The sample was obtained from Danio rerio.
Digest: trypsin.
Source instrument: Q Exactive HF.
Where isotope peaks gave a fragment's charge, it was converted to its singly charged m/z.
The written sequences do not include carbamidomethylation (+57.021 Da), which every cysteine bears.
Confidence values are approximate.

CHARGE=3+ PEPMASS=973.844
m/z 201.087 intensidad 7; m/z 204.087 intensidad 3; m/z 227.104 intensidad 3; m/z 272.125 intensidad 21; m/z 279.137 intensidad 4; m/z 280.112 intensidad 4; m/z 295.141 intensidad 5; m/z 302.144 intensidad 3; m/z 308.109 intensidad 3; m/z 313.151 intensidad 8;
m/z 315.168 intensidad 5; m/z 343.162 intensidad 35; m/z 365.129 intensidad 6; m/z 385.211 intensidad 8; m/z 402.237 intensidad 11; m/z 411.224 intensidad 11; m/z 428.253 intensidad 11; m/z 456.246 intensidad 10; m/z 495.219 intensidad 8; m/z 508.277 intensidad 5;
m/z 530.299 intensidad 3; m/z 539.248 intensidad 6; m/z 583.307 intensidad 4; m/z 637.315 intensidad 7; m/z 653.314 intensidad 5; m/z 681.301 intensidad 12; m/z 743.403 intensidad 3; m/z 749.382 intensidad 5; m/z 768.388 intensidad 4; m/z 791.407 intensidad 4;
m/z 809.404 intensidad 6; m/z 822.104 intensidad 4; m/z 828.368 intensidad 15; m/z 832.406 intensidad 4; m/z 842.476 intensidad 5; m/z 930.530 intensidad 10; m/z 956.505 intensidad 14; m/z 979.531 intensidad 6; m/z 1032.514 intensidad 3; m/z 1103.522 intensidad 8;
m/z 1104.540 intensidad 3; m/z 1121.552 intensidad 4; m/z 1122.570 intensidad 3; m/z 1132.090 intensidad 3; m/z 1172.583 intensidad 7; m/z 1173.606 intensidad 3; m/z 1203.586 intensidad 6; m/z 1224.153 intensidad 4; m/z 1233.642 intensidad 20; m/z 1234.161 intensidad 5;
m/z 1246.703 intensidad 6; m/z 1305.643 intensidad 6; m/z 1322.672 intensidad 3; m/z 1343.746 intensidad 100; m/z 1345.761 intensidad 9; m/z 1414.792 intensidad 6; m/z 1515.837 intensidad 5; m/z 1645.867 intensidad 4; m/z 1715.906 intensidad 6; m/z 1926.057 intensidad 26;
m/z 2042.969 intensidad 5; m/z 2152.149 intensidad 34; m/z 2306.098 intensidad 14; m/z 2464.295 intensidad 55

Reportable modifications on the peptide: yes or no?
No, none.

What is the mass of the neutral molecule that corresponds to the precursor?
It comes to 2918.510 Da, via (m/z − 1.00728) × 3.

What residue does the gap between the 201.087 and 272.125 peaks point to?
The observed gap, 71.038, agrees with the residue mass of alanine (A), 71.037.

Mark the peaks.
402.237 -> y4, 530.299 -> y6 +GA, 743.403 -> y8 +NV, 842.476 -> y9 +V, 979.531 -> y10 +H, 1246.703 -> y13 +PAV, 1343.746 -> y14 +P, 1414.792 -> y15 +A, 1515.837 -> y16 +T, 1715.906 -> y18 +AE, 1926.057 -> y20 +PL, 2152.149 -> y22 +PE, 2464.295 -> y25 +PSQ, 201.087 -> b2 +AE, 272.125 -> b3 +A, 343.162 -> b4 +A, 456.246 -> b5 +L, 768.388 -> b8 +PSQ, 1224.153 -> b25(2+), 385.211 -> y4-NH3, 1132.090 -> y23-NH3(2+), 315.168 -> a4, 428.253 -> a5, 227.104 -> PE internal, 295.141 -> PSQ-H2O internal, 313.151 -> PSQ internal, 411.224 -> EPLA internal, 508.277 -> PEPLA internal, 539.248 -> PSQPE internal, 583.307 -> PLAETA internal

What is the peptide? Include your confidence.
{"AEAALPSQPEPLAETAPPAVHVNVGAPSAK": "very high"}